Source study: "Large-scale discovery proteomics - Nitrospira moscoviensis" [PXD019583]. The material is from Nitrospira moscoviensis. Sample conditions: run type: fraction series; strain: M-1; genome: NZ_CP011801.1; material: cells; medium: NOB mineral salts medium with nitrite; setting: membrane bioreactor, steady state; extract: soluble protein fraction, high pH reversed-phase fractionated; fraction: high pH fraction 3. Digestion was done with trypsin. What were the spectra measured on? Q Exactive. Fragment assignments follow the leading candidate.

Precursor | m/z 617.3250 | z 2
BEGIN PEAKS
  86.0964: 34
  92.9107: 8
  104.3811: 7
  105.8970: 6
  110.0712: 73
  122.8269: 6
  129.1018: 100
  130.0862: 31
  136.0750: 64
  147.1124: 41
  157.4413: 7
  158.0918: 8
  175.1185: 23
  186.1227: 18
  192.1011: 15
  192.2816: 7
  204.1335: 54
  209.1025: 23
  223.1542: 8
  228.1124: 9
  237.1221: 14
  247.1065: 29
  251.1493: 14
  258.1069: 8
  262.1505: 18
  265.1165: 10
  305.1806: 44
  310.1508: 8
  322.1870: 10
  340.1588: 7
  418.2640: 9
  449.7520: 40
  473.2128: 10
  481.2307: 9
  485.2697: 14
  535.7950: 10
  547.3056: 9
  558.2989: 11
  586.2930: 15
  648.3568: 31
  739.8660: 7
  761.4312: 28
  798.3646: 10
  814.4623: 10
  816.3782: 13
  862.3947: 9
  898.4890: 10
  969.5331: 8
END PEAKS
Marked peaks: [(147.1124, "y1"), (204.1335, "y2"), (305.1806, "y3"), (418.2640, "y4"), (547.3056, "y5"), (648.3568, "y6"), (761.4312, "y7"), (898.4890, "y8"), (449.7520, "y8++"), (969.5331, "y9"), (485.2697, "y9++"), (535.7950, "y10++"), (265.1165, "b2"), (473.2128, "b4"), (586.2930, "b5"), (816.3782, "b7"), (129.1018, "y1-H2O"), (130.0862, "y1-NH3"), (186.1227, "y2-H2O"), (247.1065, "b2-H2O"), (237.1221, "a2"), (558.2989, "a5"), (209.1025, "internal AH"), (223.1542, "internal HL-CO"), (251.1493, "internal HL"), (310.1508, "internal TAH"), (322.1870, "internal AHL"), (86.0964, "immonium L/I"), (110.0712, "immonium H"), (136.0750, "immonium Y")]
Top hit: YTAHLTEITGK
Reliability: 0.99
Molecular formula: C55H88N14O18
Calculated mass: 1232.6401 Da
Precursor mass error: -3.8 ppm
Share of listed intensity explained: 82%
Backbone bonds with an ion: 10 of 10
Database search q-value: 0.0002
Protein match: Thiopurine S-methyltransferase (tpm, A0A0K2GB89)
Protein's organism: Nitrospira moscoviensis
Neutral mass: 1232.635 Da